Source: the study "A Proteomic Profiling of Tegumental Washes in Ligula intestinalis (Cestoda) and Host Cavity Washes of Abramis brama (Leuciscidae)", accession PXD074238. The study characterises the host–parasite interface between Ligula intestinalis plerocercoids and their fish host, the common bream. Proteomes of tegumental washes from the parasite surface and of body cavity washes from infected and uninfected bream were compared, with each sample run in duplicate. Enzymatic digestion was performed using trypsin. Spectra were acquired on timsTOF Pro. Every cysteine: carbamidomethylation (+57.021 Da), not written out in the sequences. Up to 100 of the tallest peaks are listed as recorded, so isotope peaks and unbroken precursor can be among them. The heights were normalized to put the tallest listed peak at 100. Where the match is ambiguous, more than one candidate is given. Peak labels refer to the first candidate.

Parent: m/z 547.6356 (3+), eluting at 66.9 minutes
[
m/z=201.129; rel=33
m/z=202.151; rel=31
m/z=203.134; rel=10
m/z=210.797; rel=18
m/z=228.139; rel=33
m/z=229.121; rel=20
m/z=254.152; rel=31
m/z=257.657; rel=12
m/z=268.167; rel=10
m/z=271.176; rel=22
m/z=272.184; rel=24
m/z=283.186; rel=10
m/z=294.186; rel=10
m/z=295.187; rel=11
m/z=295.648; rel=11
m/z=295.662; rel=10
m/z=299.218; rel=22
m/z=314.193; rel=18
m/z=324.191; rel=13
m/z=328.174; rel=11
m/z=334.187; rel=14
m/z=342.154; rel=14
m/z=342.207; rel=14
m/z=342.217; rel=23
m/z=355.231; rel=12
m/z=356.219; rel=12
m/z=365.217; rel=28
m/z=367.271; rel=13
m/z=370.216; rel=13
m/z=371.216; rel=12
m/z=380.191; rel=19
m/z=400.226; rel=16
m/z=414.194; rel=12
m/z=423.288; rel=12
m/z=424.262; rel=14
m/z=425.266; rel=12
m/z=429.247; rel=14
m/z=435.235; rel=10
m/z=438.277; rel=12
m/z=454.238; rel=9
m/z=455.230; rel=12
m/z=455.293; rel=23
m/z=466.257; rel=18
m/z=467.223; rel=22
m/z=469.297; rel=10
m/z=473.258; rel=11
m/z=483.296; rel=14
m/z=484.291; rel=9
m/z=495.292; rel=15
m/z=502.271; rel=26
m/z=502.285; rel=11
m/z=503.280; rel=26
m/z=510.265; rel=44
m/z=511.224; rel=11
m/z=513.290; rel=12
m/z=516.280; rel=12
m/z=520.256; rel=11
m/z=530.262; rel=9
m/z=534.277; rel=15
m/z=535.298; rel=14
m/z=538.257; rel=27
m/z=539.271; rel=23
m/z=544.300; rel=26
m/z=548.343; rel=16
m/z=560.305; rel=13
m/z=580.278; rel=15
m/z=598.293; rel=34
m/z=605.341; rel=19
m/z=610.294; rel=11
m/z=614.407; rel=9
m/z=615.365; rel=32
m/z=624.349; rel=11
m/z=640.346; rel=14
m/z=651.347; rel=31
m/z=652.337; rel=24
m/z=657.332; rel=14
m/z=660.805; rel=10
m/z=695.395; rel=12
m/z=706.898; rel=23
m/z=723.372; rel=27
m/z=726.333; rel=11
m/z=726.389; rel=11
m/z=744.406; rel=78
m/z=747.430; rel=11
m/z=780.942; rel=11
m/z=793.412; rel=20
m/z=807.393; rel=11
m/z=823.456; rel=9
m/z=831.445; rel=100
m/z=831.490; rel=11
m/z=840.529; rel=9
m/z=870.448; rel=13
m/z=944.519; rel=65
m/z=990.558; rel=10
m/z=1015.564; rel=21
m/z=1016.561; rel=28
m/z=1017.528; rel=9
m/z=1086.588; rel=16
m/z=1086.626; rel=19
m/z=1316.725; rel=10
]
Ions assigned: 229.121 -> b2, 294.186 -> y2, 365.217 -> y3, 380.191 -> internal ELH, 467.223 -> internal SELH, 502.271 -> y4, 535.298 -> y10-NH3++, 615.365 -> y5, 706.898 -> y14++, 726.389 -> y6-H2O, 744.406 -> y6, 831.445 -> y7, 944.519 -> y8, 1015.564 -> y9, 1086.588 -> y10
Hits: {"DLVGGLAALSELHAFK": "secure, 99%"}
Molecular formula: C75H121N19O22; Calculated mass: 1639.8934 Da; Cleavages seen: 10 of 15; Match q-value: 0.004; Measured neutral mass: 1639.885 Da; Termini: one end was not made by the enzyme; Order taken from the database: D1-L2, V3-L6, F15-K16